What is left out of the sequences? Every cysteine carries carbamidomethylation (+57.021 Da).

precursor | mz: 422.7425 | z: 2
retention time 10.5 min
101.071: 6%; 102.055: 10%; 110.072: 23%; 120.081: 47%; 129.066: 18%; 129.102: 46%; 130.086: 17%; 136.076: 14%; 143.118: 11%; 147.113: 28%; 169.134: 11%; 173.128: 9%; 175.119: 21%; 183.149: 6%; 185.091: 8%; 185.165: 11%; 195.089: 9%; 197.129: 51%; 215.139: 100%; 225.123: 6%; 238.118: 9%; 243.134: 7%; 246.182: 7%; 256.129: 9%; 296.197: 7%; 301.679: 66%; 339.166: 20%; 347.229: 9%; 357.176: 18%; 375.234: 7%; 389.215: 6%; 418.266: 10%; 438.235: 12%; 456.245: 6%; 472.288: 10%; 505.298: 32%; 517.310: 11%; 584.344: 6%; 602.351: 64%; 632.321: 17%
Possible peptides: {"EIPSATVK": "99%"}
Mods: none | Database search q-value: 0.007 | Species: Saccharomyces cerevisiae | Observed mass: 843.470 Da | Order not shown by the fragments: E1-I2
Fragment matches: 147.113 is y1; 246.182 is y2; 347.229 is y3; 418.266 is y4; 505.298 is y5; 602.351 is y6; 301.679 is y6^2; 243.134 is b2; 129.102 is y1-H2O; 130.086 is y1-NH3; 584.344 is y6-H2O; 225.123 is b2-H2O; 102.055 is a1; 215.139 is a2; 185.091 is internal PS; 238.118 is internal PSA-H2O; 256.129 is internal PSA; 357.176 is internal PSAT; 456.245 is internal PSATV

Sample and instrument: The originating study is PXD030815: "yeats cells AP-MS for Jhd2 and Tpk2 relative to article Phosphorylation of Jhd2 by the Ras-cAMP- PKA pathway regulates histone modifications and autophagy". Origin (species): Saccharomyces cerevisiae. Proteolysis: trypsin. Mass spectrometer: Q Exactive HF. Fragmentation method: HCD.